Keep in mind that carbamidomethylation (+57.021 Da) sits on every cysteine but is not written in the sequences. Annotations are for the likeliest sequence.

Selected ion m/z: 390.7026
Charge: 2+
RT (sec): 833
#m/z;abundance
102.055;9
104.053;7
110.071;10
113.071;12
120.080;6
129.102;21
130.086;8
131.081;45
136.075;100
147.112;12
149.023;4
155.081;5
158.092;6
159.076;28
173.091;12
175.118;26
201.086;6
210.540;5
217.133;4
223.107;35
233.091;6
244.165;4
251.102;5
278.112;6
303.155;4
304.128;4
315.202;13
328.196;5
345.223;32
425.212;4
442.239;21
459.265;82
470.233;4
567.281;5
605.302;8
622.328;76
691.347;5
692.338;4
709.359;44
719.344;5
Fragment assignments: 175.12 -> y1 +R; 345.22 -> y3 +GL; 459.27 -> y4 +N; 622.33 -> y5 +Y; 709.36 -> y6 +S; 159.08 -> b2 +AS; 158.09 -> y1-17; 328.20 -> y3-17; 442.24 -> y4-17; 605.30 -> y5-17; 303.16 -> y5-17(2+); 691.35 -> y6-18; 692.34 -> y6-17; 304.13 -> b3-18; 131.08 -> a2; 223.11 -> internal SY-28; 233.09 -> internal SY-18; 251.10 -> internal SY; 278.11 -> internal YN; 136.08 -> imm Y
What it could be:
* ASYNGLR (99%)
Monoisotopic mass: 779.3926 Da | Explained intensity: 77% | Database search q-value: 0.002 | From protein: PDZ and LIM domain protein 5-like isoform X1 (LOC116308055, A0A6P8J2Q6) | Protein positions: 43-49 | Observed mass: 779.391 Da | Order not shown by the fragments: G5-L6

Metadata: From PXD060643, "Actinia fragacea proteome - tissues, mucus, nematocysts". Source species: Actinia fragacea. Recorded for this sample: extract: SDT buffer protein extract, trypsin digest. Proteins were cut into peptides with trypsin. These are HCD spectra acquired on Q Exactive HF.